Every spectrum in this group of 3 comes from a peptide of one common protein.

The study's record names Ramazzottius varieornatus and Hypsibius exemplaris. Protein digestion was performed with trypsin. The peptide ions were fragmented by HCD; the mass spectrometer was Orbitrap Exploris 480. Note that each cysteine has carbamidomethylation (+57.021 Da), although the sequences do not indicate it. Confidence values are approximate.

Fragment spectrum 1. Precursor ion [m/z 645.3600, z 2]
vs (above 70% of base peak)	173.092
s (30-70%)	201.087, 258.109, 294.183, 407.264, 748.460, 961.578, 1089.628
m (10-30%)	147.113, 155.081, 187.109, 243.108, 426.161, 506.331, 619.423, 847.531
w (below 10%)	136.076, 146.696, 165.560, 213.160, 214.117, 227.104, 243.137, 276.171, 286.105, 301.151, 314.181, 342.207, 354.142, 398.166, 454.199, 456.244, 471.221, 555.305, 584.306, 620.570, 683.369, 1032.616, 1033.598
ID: AEGANVELVLFK
How sure: 99%
Annotated peaks:
| m/z | ion |
|---|---|
| 147.113 | y1 |
| 173.092 | a2 |
| 201.087 | b2 |
| 213.160 | internal-LV |
| 243.108 | internal-GAN |
| 243.137 | internal-EL |
| 258.109 | b3 |
| 276.171 | y2-H2O |
| 294.183 | y2 |
| 407.264 | y3 |
| 426.161 | b5-NH3 |
| 456.244 | internal-NVEL |
| 506.331 | y4 |
| 619.423 | y5 |
| 748.460 | y6 |
| 847.531 | y7 |
| 961.578 | y8 |
| 1032.616 | y9 |
| 1089.628 | y10 |

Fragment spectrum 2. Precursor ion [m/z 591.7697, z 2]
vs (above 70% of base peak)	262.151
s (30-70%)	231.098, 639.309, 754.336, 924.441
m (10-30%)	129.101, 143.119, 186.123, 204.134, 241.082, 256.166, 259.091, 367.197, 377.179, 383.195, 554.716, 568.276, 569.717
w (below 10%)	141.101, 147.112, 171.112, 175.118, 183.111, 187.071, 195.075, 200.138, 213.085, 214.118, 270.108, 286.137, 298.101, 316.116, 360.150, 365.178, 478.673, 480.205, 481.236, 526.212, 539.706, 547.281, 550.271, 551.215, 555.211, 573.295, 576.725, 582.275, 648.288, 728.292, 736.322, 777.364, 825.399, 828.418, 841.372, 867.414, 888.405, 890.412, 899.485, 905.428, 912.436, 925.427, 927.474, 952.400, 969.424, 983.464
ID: EEGLDASNYGK
How sure: 99%
Annotated peaks:
| m/z | ion |
|---|---|
| 129.101 | y1-H2O |
| 143.119 | internal-GL-CO |
| 147.112 | y1 |
| 171.112 | internal-GL |
| 186.123 | y2-H2O |
| 187.071 | internal-EG |
| 204.134 | y2 |
| 231.098 | a2 |
| 241.082 | b2-H2O |
| 259.091 | b2 |
| 298.101 | b3-H2O |
| 316.116 | b3 |
| 367.197 | y3 |
| 481.236 | y4 |
| 526.212 | b5-H2O |
| 550.271 | y5-H2O |
| 568.276 | y5 |
| 639.309 | y6 |
| 736.322 | y7-H2O |
| 754.336 | y7 |
| 867.414 | y8 |
| 924.441 | y9 |

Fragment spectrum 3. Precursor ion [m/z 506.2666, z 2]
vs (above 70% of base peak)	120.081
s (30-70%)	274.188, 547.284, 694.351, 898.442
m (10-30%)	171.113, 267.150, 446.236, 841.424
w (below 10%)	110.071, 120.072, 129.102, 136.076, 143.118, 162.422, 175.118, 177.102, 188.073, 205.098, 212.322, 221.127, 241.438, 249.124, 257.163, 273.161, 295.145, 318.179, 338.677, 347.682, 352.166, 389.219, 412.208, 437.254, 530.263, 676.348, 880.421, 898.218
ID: LGFFTGDVR
How sure: 99%
Annotated peaks:
| m/z | ion |
|---|---|
| 120.081 | immonium F |
| 143.118 | a2 |
| 171.113 | b2 |
| 175.118 | y1 |
| 177.102 | internal-GF-CO |
| 205.098 | internal-GF |
| 221.127 | internal-FT-CO |
| 249.124 | internal-FT |
| 257.163 | y2-NH3 |
| 267.150 | internal-FF-CO |
| 274.188 | y2 |
| 295.145 | internal-FF |
| 318.179 | b3 |
| 338.677 | y6-H2O++ |
| 347.682 | y6++ |
| 352.166 | internal-GFF |
| 389.219 | y3 |
| 412.208 | y7-H2O++ |
| 446.236 | y4 |
| 530.263 | y5-NH3 |
| 547.284 | y5 |
| 676.348 | y6-H2O |
| 694.351 | y6 |
| 841.424 | y7 |
| 898.442 | y8 |

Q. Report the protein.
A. Long-chain-fatty-acid--CoA ligase (RvY_04290-1, A0A1D1UXZ7, Ramazzottius varieornatus).

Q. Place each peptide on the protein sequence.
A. AEGANVELVLFK (220-231), LGFFTGDVR (322-330), EEGLDASNYGK (596-606).

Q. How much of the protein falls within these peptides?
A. Sequence coverage is 5% (32 of 682 residues).